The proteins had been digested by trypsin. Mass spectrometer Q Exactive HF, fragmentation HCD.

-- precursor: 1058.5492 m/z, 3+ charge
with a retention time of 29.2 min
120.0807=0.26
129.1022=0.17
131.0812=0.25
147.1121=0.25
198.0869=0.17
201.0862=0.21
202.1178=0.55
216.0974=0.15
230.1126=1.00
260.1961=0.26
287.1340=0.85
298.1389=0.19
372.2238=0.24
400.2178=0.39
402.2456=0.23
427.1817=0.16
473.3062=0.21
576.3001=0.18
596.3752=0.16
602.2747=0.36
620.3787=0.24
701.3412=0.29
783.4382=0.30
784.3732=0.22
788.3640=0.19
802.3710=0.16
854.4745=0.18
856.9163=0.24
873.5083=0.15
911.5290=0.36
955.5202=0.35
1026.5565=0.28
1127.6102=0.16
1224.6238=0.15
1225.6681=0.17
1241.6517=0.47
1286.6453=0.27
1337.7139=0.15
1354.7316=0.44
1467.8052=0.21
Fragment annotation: 147.1121: y1+ +K, 260.1961: y2+ +L, 473.3062: y4+ +NV, 620.3787: y5+ +F, 783.4382: y6+ +Y, 854.4745: y7+ +A, 955.5202: y8+ +T, 1026.5565: y9+ +A, 1127.6102: y10+ +T, 1241.6517: y11+ +N, 1354.7316: y12+ +L, 1467.8052: y13+ +I, 230.1126: b2+ +[Carbamidomethyl]-TA, 287.1340: b3+ +G, 400.2178: b4+ +I, 602.2747: b6+ +SD, 701.3412: b7+ +V, 129.1022: y1-H2O+, 1224.6238: y11-NH3+, 1337.7139: y12-NH3+, 784.3732: b8-H2O+, 131.0812: a1+, 202.1178: a2+, 372.2238: a4+, 198.0869: int(QS-H2O), 201.0862: int(AE), 216.0974: int(QS), 120.0807: immonium F
Best match: [Carbamidomethyl]-TAGISDVTFQTAEQSLILNTATAYFNVLK - medium, 75%